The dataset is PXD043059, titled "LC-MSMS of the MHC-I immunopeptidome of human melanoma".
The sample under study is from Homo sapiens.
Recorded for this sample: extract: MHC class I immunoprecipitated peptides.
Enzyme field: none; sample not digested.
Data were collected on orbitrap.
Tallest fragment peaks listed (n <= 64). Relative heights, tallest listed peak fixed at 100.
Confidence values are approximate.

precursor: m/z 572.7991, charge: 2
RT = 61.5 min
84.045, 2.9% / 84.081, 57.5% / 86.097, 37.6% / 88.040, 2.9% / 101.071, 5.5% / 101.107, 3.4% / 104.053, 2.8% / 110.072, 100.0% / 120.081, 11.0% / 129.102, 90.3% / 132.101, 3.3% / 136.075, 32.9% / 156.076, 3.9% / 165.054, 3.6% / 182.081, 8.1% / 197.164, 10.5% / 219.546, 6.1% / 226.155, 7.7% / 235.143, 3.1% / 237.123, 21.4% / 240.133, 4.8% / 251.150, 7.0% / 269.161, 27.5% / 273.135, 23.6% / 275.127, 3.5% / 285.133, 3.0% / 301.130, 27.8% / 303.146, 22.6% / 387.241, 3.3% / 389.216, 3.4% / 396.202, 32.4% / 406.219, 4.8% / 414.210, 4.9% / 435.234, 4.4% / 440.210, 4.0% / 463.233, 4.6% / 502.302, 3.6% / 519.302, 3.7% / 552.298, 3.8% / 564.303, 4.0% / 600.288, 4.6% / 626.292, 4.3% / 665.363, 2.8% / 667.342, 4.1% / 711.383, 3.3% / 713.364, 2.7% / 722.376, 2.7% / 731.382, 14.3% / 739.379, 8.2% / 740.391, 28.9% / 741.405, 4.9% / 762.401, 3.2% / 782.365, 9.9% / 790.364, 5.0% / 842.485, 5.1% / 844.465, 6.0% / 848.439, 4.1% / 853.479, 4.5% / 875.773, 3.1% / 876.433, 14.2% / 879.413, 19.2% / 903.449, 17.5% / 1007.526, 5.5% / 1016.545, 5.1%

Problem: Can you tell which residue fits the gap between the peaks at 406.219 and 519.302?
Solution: The gap equals 113.083 and corresponds to leucine or isoleucine (L/I), which has a residue mass of 113.084.

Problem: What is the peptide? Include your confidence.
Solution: HYLPDLHHL
Estimated confidence: confident, 99%
Other possibilities: -

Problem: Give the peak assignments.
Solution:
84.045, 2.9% [n/a] / 84.081, 57.5% [n/a] / 86.097, 37.6% [Imm-L/I] / 88.040, 2.9% [Imm-D] / 101.071, 5.5% [n/a] / 101.107, 3.4% [n/a] / 104.053, 2.8% [n/a] / 110.072, 100.0% [Imm-H] / 120.081, 11.0% [n/a] / 129.102, 90.3% [n/a] / 132.101, 3.3% [y1] / 136.075, 32.9% [Imm-Y] / 156.076, 3.9% [n/a] / 165.054, 3.6% [n/a] / 182.081, 8.1% [n/a] / 197.164, 10.5% [n/a] / 219.546, 6.1% [n/a] / 226.155, 7.7% [n/a] / 235.143, 3.1% [n/a] / 237.123, 21.4% [n/a] / 240.133, 4.8% [n/a] / 251.150, 7.0% [y2-H2O] / 269.161, 27.5% [y2] / 273.135, 23.6% [a2] / 275.127, 3.5% [int. HH] / 285.133, 3.0% [n/a] / 301.130, 27.8% [b2] / 303.146, 22.6% [n/a] / 387.241, 3.3% [n/a] / 389.216, 3.4% [n/a] / 396.202, 32.4% [b3-H2O] / 406.219, 4.8% [y3] / 414.210, 4.9% [b3] / 435.234, 4.4% [n/a] / 440.210, 4.0% [n/a] / 463.233, 4.6% [n/a] / 502.302, 3.6% [n/a] / 519.302, 3.7% [y4] / 552.298, 3.8% [n/a] / 564.303, 4.0% [n/a] / 600.288, 4.6% [int. PDLHH] / 626.292, 4.3% [b5] / 665.363, 2.8% [n/a] / 667.342, 4.1% [n/a] / 711.383, 3.3% [a6] / 713.364, 2.7% [y6-H2O] / 722.376, 2.7% [n/a] / 731.382, 14.3% [y6] / 739.379, 8.2% [b6] / 740.391, 28.9% [n/a] / 741.405, 4.9% [n/a] / 762.401, 3.2% [n/a] / 782.365, 9.9% [n/a] / 790.364, 5.0% [n/a] / 842.485, 5.1% [n/a] / 844.465, 6.0% [y7] / 848.439, 4.1% [a7] / 853.479, 4.5% [n/a] / 875.773, 3.1% [n/a] / 876.433, 14.2% [b7] / 879.413, 19.2% [n/a] / 903.449, 17.5% [n/a] / 1007.526, 5.5% [y8] / 1016.545, 5.1% [n/a]